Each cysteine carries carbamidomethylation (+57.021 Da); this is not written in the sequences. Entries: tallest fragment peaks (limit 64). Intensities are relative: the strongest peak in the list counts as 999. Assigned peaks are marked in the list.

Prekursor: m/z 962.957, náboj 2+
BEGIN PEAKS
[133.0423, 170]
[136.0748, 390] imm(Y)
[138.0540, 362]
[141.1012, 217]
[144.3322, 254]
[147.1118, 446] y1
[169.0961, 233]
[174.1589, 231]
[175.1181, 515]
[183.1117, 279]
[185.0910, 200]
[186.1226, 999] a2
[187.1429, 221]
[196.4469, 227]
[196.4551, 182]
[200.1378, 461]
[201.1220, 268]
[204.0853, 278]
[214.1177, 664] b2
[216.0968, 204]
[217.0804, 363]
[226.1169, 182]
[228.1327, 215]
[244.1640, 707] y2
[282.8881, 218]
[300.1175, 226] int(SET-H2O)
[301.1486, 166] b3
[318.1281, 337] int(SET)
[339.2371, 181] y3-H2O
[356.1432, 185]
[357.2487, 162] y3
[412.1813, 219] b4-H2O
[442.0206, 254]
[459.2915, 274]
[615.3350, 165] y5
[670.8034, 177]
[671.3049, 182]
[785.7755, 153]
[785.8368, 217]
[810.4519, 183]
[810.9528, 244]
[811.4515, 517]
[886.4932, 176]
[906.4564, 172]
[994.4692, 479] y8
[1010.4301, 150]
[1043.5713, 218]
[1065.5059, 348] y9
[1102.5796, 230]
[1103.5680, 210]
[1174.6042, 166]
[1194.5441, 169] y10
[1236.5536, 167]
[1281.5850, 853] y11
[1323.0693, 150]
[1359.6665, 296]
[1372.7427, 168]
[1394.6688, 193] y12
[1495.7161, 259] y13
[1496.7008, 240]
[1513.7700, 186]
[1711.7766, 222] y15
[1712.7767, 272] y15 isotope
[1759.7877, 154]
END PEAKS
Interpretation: NVSETLSEASEYEELPK
How sure: 0.99
Close rivals: nothing close
Intensity explained: 42%; Source protein: Proline rich coiled-coil 2B (PRRC2B, A0A671VDV1); Position in protein: 1143-1159; Order not fixed by the main ion series: N1-V2, S10-Y12

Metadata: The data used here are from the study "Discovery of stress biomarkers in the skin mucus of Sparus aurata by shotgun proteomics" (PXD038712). Derived from Sparus aurata. Digestion protease: trypsin. Spectrometer: Q Exactive.